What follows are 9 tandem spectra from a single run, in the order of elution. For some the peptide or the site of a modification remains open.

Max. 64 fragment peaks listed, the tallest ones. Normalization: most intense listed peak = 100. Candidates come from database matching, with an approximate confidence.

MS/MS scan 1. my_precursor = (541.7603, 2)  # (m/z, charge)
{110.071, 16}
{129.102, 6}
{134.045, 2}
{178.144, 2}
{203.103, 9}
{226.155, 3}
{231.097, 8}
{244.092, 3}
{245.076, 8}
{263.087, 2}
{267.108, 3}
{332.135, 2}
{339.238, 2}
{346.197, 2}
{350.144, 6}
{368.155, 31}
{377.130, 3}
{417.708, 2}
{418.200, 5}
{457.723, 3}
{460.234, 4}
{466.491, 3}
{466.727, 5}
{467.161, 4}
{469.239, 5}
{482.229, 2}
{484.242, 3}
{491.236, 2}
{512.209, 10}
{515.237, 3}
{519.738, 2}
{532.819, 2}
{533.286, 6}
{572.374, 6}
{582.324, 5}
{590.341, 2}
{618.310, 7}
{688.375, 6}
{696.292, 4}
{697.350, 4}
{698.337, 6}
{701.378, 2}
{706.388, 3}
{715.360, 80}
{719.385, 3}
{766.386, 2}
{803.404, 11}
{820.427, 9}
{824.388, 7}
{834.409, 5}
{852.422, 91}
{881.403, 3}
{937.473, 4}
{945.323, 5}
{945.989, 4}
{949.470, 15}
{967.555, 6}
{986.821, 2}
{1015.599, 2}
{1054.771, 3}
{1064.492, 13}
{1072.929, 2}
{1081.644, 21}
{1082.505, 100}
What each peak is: -
Likeliest peptide: unidentified
Neutral mass: 1081.506 Da

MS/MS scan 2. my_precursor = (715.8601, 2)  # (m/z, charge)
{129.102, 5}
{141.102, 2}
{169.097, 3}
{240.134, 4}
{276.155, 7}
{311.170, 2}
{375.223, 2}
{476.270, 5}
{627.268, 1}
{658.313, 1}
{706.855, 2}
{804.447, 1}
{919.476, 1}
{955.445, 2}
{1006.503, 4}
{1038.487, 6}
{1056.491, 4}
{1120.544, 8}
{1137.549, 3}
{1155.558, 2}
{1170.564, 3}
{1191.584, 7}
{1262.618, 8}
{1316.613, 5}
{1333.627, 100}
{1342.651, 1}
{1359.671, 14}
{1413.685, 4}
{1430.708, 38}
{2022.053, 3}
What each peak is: -
Likeliest peptide: unknown
Neutral mass: 1429.706 Da

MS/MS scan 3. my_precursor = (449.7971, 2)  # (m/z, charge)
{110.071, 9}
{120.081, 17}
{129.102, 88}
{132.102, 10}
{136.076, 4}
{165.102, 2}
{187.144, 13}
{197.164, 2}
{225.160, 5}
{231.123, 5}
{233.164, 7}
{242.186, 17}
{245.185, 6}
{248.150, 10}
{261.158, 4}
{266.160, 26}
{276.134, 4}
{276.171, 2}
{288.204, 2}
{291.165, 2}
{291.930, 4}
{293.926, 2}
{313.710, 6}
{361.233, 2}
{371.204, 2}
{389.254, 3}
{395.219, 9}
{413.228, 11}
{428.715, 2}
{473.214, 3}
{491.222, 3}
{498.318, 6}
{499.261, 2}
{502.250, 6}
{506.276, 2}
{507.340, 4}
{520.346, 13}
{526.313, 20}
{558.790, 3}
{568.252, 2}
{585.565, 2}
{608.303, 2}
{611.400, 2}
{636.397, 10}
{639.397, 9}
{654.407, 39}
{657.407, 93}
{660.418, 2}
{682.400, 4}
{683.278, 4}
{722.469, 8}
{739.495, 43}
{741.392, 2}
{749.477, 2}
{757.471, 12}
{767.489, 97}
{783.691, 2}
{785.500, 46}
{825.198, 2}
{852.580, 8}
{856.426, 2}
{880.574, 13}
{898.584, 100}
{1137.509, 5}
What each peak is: -
Likeliest peptide: not identified
Neutral mass: 897.580 Da

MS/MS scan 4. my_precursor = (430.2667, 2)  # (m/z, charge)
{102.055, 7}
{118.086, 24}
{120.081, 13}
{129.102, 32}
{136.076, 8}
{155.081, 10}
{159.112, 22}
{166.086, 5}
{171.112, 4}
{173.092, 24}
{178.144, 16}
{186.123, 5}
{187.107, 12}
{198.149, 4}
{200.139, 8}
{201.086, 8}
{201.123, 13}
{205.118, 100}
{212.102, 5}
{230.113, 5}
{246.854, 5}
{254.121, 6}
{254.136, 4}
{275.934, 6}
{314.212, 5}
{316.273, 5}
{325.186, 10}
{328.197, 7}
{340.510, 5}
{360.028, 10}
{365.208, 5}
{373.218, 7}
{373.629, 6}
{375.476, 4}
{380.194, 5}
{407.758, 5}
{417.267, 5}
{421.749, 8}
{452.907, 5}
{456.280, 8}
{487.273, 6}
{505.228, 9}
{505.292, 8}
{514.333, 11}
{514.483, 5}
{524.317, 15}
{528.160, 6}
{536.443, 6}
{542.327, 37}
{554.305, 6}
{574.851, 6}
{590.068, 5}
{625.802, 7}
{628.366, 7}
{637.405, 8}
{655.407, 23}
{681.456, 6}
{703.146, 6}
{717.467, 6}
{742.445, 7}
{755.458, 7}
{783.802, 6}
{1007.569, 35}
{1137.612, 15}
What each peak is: -
Likeliest peptide: not identified
Neutral mass: 858.519 Da

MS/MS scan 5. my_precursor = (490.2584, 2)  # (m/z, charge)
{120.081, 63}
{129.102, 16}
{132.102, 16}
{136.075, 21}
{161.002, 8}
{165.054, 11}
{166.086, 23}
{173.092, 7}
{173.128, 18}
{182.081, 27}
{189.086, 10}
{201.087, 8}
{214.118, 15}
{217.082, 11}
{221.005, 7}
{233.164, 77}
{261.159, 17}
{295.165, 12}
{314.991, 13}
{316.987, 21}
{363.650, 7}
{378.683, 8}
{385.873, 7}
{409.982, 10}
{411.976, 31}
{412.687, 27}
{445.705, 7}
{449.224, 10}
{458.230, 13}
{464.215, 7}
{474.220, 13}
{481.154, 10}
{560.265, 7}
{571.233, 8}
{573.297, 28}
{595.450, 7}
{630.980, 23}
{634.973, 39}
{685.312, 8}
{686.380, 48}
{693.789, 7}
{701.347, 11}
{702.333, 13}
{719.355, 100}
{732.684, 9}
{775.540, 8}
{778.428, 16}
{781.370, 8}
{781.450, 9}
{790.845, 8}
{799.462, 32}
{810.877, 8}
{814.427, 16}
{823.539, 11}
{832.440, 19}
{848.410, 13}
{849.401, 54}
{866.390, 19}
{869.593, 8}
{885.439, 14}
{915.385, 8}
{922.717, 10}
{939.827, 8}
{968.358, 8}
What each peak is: -
Likeliest peptide: none found
Neutral mass: 978.502 Da

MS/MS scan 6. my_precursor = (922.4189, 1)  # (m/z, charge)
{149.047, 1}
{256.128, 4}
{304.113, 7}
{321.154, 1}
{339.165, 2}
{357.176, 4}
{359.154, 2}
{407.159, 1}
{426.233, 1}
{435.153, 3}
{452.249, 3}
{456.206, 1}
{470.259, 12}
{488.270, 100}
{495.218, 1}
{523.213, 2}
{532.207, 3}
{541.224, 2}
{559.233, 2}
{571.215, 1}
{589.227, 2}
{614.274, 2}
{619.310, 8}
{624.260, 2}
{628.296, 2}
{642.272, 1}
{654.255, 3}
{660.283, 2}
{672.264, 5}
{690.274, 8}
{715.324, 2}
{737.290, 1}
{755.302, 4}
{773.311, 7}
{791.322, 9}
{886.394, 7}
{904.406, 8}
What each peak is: 488.270 y4, 619.310 y5, 304.113 b3, 435.153 b4, 791.322 b7, 357.176 y3-H2O, 470.259 y4-H2O, 773.311 b7-H2O, 407.159 a4, 904.406 parent-H2O
Likeliest peptide: SDTMINEL
ID confidence: moderate, 65%
Neutral mass: 921.412 Da

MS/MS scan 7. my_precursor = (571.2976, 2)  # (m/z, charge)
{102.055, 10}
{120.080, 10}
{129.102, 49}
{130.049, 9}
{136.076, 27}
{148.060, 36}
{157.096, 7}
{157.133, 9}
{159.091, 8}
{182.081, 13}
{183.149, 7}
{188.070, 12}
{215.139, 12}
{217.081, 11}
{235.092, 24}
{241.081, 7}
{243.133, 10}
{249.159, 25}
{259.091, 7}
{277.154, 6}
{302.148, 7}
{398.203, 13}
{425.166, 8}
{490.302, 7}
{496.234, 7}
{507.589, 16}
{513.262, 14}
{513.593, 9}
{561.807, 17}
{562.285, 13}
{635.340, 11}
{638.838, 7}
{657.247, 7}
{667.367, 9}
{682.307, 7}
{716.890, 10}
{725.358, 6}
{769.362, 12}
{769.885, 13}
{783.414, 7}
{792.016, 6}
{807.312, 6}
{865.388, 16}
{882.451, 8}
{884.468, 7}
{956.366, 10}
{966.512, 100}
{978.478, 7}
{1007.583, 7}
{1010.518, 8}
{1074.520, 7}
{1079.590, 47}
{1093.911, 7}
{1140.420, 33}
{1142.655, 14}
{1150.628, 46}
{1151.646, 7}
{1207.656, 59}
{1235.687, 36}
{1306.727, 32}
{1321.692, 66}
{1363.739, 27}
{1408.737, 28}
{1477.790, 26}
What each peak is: -
Likeliest peptide: no confident match
Neutral mass: 1140.581 Da

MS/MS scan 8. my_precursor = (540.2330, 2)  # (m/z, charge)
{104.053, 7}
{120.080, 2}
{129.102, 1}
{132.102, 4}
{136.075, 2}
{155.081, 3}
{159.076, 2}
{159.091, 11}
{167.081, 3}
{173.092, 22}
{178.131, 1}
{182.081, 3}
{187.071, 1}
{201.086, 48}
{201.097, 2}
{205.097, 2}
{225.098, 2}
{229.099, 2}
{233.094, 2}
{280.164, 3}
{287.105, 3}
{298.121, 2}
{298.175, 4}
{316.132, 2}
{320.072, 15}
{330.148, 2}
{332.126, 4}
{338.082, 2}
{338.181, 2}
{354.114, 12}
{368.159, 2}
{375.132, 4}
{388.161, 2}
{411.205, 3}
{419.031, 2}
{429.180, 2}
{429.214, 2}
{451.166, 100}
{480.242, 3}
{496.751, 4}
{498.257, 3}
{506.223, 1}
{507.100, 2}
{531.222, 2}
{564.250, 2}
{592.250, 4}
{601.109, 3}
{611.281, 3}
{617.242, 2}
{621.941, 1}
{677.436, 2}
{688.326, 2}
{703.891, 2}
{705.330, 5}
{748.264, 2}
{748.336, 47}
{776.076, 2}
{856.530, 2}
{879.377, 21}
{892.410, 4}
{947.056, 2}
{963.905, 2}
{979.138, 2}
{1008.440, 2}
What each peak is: -
Likeliest peptide: no confident match
Neutral mass: 1078.451 Da

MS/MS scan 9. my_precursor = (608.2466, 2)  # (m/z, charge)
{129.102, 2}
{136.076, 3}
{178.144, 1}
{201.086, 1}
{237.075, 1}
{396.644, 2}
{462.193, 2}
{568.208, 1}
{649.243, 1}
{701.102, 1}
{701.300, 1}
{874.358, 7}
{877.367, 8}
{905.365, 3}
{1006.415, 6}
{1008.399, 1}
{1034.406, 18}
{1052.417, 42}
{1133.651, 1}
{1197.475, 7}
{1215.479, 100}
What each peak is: -
Likeliest peptide: unidentified
Neutral mass: 1214.479 Da

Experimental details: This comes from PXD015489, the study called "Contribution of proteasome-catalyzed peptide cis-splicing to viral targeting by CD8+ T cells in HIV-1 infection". The biological source of the sample is Homo sapiens. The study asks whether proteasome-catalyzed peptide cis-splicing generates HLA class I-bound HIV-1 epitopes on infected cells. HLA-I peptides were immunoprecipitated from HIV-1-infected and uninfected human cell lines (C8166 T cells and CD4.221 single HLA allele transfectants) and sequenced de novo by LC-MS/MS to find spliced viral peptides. Sample details: strain: C8166; material: T cell line cells; treatment: HIV-1 IIIB infection; extract: HLA class I-bound peptides (W6/32 immunoprecipitation). The analysis was done without digesting the sample with a protease. The mass spectrometer was Orbitrap Fusion Lumos.